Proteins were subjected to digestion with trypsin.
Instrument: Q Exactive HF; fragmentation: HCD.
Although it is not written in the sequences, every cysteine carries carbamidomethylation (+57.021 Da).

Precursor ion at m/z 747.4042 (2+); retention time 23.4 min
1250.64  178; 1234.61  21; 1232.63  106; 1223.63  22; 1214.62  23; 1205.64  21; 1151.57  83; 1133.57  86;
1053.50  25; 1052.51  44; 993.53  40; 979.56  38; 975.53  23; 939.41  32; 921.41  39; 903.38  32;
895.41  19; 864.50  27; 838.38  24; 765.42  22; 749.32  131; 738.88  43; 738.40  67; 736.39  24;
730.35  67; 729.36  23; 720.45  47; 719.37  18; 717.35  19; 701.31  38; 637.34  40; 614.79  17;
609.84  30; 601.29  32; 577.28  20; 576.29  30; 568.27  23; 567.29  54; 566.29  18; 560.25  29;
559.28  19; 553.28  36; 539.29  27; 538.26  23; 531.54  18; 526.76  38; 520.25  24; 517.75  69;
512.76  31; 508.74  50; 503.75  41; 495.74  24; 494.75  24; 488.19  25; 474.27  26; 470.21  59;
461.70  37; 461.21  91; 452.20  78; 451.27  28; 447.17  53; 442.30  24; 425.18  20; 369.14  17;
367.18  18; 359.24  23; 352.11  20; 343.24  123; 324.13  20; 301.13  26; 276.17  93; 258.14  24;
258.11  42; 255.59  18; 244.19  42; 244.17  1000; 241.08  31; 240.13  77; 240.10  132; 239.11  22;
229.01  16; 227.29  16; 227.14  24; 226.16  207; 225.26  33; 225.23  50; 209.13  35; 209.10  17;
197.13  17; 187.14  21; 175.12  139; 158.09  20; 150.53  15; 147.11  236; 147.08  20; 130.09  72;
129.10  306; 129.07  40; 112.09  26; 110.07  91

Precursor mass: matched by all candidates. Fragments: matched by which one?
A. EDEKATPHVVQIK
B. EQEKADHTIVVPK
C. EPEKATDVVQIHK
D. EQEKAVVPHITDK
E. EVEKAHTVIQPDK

B, peptide EQEKADHTIVVPK. Counting the matched b and y ions gives 2 for A, 14 for B, 1 for C, 3 for D and 1 for E.

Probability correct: 99%
Identified fragments: imm. H 110.07; y1-H2O 129.10; y1-NH3 130.09; y1 147.11; int VP 197.13; y2-H2O 226.16; y2-NH3 227.14; int HT 239.11; b2-H2O 240.10; int EK-H2O 240.13; b2-NH3 241.08; y2 244.17; b2 258.11; int EK 258.14; int ADH 324.13; y3 343.24; b3-H2O 369.14; int ADHT 425.18; y4 442.30; int HTIV 451.27; b8-H2O^2+ 461.21; b8-NH3^2+ 461.70; b8^2+ 470.21; b9-H2O^2+ 517.75; b9^2+ 526.76; b10-H2O^2+ 567.29; b5-H2O 568.27; b10^2+ 576.29; y11-H2O^2+ 609.84; b6 701.31; p-H2O^2+ 738.40; p-NH3^2+ 738.88; b8-H2O 921.41; b8 939.41; y9 979.56; b9 1052.51; b10-H2O 1133.57; b10 1151.57; b11-H2O 1232.63; b11 1250.64